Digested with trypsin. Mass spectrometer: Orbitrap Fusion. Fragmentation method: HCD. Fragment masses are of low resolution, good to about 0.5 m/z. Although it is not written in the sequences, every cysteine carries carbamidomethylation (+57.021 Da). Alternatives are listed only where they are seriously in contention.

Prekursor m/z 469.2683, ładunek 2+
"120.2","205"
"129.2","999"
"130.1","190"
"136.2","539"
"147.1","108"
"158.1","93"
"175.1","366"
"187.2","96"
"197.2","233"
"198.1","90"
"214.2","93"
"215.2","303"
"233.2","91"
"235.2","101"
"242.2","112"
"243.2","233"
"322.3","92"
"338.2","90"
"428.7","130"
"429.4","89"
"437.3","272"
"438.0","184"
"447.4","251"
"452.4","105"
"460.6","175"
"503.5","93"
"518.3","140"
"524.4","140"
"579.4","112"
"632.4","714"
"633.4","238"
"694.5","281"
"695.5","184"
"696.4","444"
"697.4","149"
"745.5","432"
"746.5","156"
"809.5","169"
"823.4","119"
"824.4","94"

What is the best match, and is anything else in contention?
- KINFLM(ox)R (0.99)

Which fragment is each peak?
y1 (175.1), y2 (322.3), y5 (696.4), y6 (809.5), b2 (242.2), b4 (503.5), y1-NH3 (158.1), b3-H2O (338.2), b6-H2O (745.5), a2 (214.2), precursor-H2O++ (460.6), immonium F (120.2), y5 iso1 (697.4), b6-H2O iso1 (746.5)

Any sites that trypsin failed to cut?
Total missed: 1 (after K1).

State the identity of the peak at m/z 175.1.
m/z 175.1 is labelled y1, which refers to the last residue (R), charge 1+.